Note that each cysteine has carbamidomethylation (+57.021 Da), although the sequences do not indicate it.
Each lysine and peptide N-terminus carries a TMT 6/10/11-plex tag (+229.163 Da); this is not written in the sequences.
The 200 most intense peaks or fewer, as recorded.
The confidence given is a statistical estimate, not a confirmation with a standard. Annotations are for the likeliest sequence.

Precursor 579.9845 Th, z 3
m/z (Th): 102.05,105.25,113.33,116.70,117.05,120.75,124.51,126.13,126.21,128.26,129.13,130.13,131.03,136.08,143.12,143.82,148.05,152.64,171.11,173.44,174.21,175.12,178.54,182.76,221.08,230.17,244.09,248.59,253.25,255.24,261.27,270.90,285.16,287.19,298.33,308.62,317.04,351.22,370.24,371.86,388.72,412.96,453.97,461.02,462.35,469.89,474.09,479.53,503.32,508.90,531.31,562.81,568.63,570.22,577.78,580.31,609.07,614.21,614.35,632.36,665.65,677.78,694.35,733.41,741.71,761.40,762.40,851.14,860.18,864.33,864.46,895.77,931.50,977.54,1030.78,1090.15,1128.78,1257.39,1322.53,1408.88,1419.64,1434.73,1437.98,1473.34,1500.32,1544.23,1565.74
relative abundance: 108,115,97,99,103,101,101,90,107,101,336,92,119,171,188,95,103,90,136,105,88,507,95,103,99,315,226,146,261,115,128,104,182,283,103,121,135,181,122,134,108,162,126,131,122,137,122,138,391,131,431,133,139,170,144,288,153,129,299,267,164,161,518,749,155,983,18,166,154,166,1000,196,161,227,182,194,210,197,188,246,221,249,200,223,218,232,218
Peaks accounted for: 175.12: y1, 694.35: y5, 864.46: y7, 977.54: y8, 287.19: b1, 531.31: b3, 632.36: b4, 761.40: b5, 931.50: b7, 1434.73: y12-17, 614.35: b4-18, 503.32: a3, 733.41: a5, 285.16: int GIN, 102.05: imm E, 136.08: imm Y, 230.17: whole tag, 126.13: tag reporter, 129.13: tag reporter, 130.13: tag reporter, 762.40: b5 isotope
Suggested sequence: GPFTEIGINEYLR
Chance of being right: 0.99
Runners-up: -
Mods: only the fixed ones
Calculated mass: 1736.9300 Da
Precursor error: +0.9 ppm
Explained intensity: 43%
Backbone bonds with an ion: 8 of 12
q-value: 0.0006
Source protein: protein disulfide-isomerase (MGAL_10B043772, A0A8B6FXU3)
Residues whose order the peaks leave open: P2-F3, N9-L12

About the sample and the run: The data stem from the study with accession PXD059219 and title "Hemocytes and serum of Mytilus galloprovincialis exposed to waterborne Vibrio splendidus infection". Sample organism: Mytilus galloprovincialis. Conditions of this sample: run type: fraction series; material: hemocytes; tmt mix: 5 control and 5 Vibrio splendidus infected pools; fraction: high pH fraction 5. Proteolysis was carried out with trypsin. Spectra from LTQ Orbitrap Elite.